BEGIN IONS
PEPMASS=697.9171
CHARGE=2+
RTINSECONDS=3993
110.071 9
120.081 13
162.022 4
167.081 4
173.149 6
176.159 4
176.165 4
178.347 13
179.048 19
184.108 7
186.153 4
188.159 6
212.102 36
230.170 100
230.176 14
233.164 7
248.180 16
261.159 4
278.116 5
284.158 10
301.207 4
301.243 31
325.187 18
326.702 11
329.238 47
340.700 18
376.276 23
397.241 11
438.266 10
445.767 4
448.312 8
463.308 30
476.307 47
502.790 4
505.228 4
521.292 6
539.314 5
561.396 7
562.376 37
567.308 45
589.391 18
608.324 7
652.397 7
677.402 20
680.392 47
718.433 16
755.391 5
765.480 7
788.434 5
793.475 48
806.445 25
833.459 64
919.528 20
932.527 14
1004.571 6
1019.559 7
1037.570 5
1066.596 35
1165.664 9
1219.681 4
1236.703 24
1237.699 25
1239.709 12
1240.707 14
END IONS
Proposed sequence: (tmt)-VFIEDVSK(tmt) [almost certain, 99%]
Modifications: a TMT 6/10/11-plex tag on the N-terminus and a TMT 6/10/11-plex tag on K8 | Chemical formula: C59[13C]8H109N11[15N]2O18 | Mass error: -1.9 ppm | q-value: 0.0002 | Source protein: Argininosuccinate synthase (Ass1, P16460) | Position in protein: 59-66 | Stretches of unproven order: none
Interpreted peaks: 230.170 (whole tag), 833.459 (b(5)), 329.238 (b(1)), 476.307 (b(2)), 562.376 (y(3)), 1066.596 (y(7)), 301.243 (a(1)), 463.308 (y(2)), 806.445 (y(5)), 376.276 (y(1)), 919.528 (y(6)), 677.402 (y(4)), 589.391 (b(3)), 718.433 (b(4)), 932.527 (b(6)), 120.081 (F immonium), 448.312 (a(2)), 561.396 (a(3)), 1019.559 (b(7)), 233.164 (FI-CO internal), 788.434 (y(5)-H2O), 505.228 (FIED internal), 261.159 (FI internal)

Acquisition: Species listed for the study: Homo sapiens and Mus musculus. Conditions of this sample: material: patient-derived xenograft tumor; clinical group: ER-positive breast cancer; fraction: 05. The protein sample was treated with trypsin for digestion. Instrument: LTQ Orbitrap (fragmentation by HCD).